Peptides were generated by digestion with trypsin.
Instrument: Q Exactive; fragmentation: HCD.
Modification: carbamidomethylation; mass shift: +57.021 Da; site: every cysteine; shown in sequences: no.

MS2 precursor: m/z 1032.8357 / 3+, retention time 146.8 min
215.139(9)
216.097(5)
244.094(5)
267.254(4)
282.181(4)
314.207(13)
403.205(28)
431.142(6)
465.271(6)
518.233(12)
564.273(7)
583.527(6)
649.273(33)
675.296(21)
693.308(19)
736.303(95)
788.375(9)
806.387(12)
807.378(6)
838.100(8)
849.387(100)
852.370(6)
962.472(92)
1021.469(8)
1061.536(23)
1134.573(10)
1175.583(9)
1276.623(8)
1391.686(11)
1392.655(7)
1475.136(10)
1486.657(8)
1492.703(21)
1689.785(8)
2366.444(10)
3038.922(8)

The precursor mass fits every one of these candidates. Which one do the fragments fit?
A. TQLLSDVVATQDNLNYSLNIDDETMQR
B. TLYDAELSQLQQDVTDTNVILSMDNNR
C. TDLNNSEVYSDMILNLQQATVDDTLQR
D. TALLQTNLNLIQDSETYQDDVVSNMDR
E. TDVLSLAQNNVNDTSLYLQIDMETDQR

B
Match counts for b and y ions: 0 for A, 16 for B, 0 for C, 0 for D and 1 for E.

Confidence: secure
Identified fragments:
403.205: y3
518.233: y4
649.273: y5
736.303: y6
849.387: y7
962.472: y8
1061.536: y9
1175.583: y10
1276.623: y11
1492.703: y13
215.139: b2
564.273: b5
693.308: b6
806.387: b7
1021.469: b9
1134.573: b10
1689.785: y15-NH3
675.296: b6-H2O
788.375: b7-H2O
216.097: internal SQ
244.094: internal QD
314.207: internal ILS